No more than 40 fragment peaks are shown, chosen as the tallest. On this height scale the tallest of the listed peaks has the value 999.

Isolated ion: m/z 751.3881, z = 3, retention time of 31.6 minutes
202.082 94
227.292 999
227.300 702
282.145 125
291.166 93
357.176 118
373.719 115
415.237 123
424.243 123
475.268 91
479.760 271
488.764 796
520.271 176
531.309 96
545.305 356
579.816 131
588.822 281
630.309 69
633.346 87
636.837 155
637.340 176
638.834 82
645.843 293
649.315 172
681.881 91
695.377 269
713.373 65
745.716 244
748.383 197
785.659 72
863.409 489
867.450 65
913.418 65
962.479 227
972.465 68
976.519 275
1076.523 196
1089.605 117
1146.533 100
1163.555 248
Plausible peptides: {"IPRHELTEISNVDVETQSGK": "near certain"}
Calculated mass: 2251.1444 Da
Mass error: -0.9 ppm
Intensity explained: 69%
Bonds covered: 12 of 19
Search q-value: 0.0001
Taxon: Homo sapiens
Neutral mass: 2251.142 Da
Ions assigned:
291.166 → y3
520.271 → y5
649.315 → y6
748.383 → y7
863.409 → y8
962.479 → y9
1076.523 → y10
1163.555 → y11
633.346 → b5
373.719 → b6^2
424.243 → b7^2
976.519 → b8
488.764 → b8^2
1089.605 → b9
545.305 → b9^2
588.822 → b10^2
645.843 → b11^2
695.377 → b12^2
1146.533 → y11-17
630.309 → y12-17^2
415.237 → b7-18^2
479.760 → b8-18^2
579.816 → b10-18^2
636.837 → b11-18^2
745.716 → prec-17^3
202.082 → int(SN)
637.340 → b11-18^2 isotope

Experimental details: The analysed material came from Homo sapiens. The protein sample was treated with trypsin for digestion. The measurements used Orbitrap Exploris 480 as the mass spectrometer and HCD for fragmentation.